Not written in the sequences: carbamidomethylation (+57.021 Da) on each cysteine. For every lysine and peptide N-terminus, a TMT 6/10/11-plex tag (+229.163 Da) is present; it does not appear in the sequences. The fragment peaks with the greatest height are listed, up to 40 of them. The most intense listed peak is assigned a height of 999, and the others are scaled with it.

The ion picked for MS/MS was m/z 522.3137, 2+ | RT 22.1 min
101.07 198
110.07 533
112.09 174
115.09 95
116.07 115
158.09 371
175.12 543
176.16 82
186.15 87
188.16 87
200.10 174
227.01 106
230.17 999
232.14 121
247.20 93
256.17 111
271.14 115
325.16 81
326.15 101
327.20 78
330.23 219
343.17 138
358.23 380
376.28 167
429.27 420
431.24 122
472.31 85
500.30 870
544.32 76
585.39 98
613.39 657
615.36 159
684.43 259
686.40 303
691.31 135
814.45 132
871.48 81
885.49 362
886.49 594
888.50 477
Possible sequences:
* QAALAQGR - confident
PTMs: only the fixed ones | Chemical formula: C41[13C]4H79N14[15N]O13 | Monoisotopic mass: 1042.6086 Da | Precursor mass error: +4.0 ppm | Matched intensity: 66% | Backbone bonds with an ion: 7 of 7 | Protein match: FH1/FH2 domain-containing protein 1 (Fhod1, Q6P9Q4) | Position in protein: 459-466 | Measured neutral mass: 1042.613 Da | Residues the ladder does not order: none
Marked peaks: 101.07 imm(Q) | 112.09 imm(R-NH3) | 158.09 y1-NH3 | 175.12 y1 | 200.10 internal AQ | 230.17 tag ion | 232.14 y2 | 256.17 internal AAL | 327.20 internal AALA | 330.23 a1 | 343.17 y3-NH3 | 358.23 b1 | 429.27 b2 | 431.24 y4 | 472.31 a3 | 500.30 b3 | 544.32 y5 | 585.39 a4 | 613.39 b4 | 615.36 y6 | 684.43 b5 | 686.40 y7

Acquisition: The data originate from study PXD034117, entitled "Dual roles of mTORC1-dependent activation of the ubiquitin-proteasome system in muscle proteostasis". Material from Mus musculus was analysed. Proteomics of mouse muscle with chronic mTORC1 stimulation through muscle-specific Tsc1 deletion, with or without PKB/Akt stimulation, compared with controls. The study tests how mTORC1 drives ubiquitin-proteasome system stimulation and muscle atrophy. Recorded for this sample: material: skeletal muscle. Protease used: trypsin. The peptides were measured on Q Exactive HF.